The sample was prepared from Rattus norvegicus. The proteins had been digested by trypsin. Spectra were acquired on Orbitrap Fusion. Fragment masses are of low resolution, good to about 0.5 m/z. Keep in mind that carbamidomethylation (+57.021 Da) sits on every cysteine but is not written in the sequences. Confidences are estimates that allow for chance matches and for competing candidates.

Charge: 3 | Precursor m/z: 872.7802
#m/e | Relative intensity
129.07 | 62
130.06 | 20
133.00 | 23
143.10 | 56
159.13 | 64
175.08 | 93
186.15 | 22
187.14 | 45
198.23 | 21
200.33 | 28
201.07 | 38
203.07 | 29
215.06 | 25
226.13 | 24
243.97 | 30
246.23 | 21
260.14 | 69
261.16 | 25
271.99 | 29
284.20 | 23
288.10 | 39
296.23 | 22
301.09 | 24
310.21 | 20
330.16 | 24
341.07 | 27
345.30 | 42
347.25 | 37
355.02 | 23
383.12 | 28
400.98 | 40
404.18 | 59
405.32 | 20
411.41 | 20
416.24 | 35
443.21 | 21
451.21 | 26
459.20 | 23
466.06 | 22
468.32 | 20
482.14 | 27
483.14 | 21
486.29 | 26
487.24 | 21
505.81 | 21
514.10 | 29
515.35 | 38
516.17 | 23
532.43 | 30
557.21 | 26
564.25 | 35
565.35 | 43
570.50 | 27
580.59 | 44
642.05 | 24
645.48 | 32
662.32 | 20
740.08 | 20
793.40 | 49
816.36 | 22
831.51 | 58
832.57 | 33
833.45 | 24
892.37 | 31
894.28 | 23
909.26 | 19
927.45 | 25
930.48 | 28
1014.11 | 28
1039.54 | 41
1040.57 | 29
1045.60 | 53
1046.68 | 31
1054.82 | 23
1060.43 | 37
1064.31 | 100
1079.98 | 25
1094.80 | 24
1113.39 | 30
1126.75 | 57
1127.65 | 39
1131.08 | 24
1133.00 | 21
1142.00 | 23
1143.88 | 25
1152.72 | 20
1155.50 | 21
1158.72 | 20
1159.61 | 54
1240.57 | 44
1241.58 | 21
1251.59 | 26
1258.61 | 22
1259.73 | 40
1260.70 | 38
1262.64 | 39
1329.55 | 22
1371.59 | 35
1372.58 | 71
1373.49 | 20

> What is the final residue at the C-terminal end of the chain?
Residue: lysine (K).

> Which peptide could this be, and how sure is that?
ADQGQSWKEEVVTIDVWLQGSLK, 99%

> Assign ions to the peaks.
260.14 [y2]; 347.25 [y3]; 404.18 [y4]; 532.43 [y5]; 645.48 [y6]; 831.51 [y7]; 416.24 [y7^2]; 930.48 [y8]; 1045.60 [y9]; 1158.72 [y10]; 1259.73 [y11]; 187.14 [b2]; 451.21 [b8^2]; 1159.61 [b10]; 1258.61 [b11]; 129.07 [y1-H2O]; 1126.75 [b20-H2O^2]; 159.13 [imm(W)]; 405.32 [y4 M+1]; 832.57 [y7 M+1]; 1046.68 [y9 M+1]; 1260.70 [y11 M+1]